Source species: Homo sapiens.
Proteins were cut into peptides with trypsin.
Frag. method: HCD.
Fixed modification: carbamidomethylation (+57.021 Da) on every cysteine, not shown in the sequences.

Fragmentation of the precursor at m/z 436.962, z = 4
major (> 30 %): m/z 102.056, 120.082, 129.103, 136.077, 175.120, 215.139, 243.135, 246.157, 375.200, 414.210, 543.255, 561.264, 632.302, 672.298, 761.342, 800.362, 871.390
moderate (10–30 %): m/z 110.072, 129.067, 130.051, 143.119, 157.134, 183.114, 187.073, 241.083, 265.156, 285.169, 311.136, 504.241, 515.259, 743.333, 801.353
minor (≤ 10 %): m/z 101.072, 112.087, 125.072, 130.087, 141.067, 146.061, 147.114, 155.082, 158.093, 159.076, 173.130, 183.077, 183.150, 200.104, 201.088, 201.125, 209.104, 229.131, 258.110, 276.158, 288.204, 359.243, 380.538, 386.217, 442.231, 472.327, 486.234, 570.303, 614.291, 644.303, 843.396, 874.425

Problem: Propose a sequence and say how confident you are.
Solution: RQEEEAGALEAGEEAR (secure, 99%)

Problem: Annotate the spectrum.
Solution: 101.07 is immonium Q, 102.06 is immonium E, 112.09 is immonium R-NH3, 129.07 is int. AG, 158.09 is y1-NH3, 159.08 is int. GE-CO, 175.12 is y1, 183.08 is int. EA-H2O, 187.07 is int. GE, 200.10 is int. AGA, 201.09 is int. EA, 215.14 is int. LE-CO, 229.13 is y2-NH3, 243.14 is int. LE, 246.16 is y2, 258.11 is int. QE, 285.17 is b2, 375.20 is y3, 386.22 is a3, 414.21 is b3, 486.23 is y4-H2O, 504.24 is y4, 515.26 is a4, 543.26 is b4, 561.26 is y5, 614.29 is y6-H2O, 632.30 is y6, 644.30 is a5, 672.30 is b5, 743.33 is b6, 761.34 is y7, 800.36 is b7, 843.40 is a8, 871.39 is b8, 874.43 is y8

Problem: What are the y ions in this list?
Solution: y1, y2, y3, y4, y5, y6, y7 and y8.

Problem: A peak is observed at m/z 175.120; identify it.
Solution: At m/z 175.120 the ion is y1, which denotes the last residue (R), charge 1+.

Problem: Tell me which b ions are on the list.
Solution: b2, b3, b4, b5, b6, b7 and b8.